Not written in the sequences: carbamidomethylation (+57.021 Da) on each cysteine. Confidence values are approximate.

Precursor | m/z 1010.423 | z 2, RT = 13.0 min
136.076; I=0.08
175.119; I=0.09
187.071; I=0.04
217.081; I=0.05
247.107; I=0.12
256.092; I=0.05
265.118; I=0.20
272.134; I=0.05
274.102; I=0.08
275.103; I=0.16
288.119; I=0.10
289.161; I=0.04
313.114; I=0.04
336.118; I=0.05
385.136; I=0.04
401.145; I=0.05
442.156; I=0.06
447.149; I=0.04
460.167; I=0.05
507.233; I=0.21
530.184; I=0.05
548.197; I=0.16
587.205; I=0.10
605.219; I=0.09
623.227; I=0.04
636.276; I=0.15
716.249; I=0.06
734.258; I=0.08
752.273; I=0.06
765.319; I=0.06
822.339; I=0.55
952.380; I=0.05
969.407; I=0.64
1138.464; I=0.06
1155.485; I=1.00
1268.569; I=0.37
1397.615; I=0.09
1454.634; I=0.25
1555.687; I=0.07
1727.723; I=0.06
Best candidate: EYGDTGEIWFGEESMNR 99%
PTMs: none | Formula: C87H122N22O32S | Calculated mass: 2018.8316 Da | Cleavages seen: 13 of 16 | Precursor neutral mass: 2018.831 Da
Peaks accounted for:
136.076; I=0.08 immonium Y
175.119; I=0.09 y1
187.071; I=0.04 int. GE
217.081; I=0.05 int. DT
247.107; I=0.12 ?
256.092; I=0.05 int. GDT-18
265.118; I=0.20 a2
272.134; I=0.05 y2-17
274.102; I=0.08 int. GDT
275.103; I=0.16 b2-18
288.119; I=0.10 int. TGE
289.161; I=0.04 y2
313.114; I=0.04 ?
336.118; I=0.05 int. YGD
385.136; I=0.04 ?
401.145; I=0.05 ?
442.156; I=0.06 ?
447.149; I=0.04 b4-18
460.167; I=0.05 ?
507.233; I=0.21 y4
530.184; I=0.05 ?
548.197; I=0.16 b5-18
587.205; I=0.10 ?
605.219; I=0.09 b6-18
623.227; I=0.04 b6
636.276; I=0.15 y5
716.249; I=0.06 ?
734.258; I=0.08 b7-18
752.273; I=0.06 b7
765.319; I=0.06 y6
822.339; I=0.55 y7
952.380; I=0.05 y8-17
969.407; I=0.64 y8
1138.464; I=0.06 y9-17
1155.485; I=1.00 y9
1268.569; I=0.37 y10
1397.615; I=0.09 y11
1454.634; I=0.25 y12
1555.687; I=0.07 y13
1727.723; I=0.06 y15

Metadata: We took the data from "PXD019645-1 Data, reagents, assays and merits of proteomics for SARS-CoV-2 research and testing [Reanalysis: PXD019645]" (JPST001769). Enzyme: trypsin. The experiment used Orbitrap Fusion Lumos as its mass spectrometer.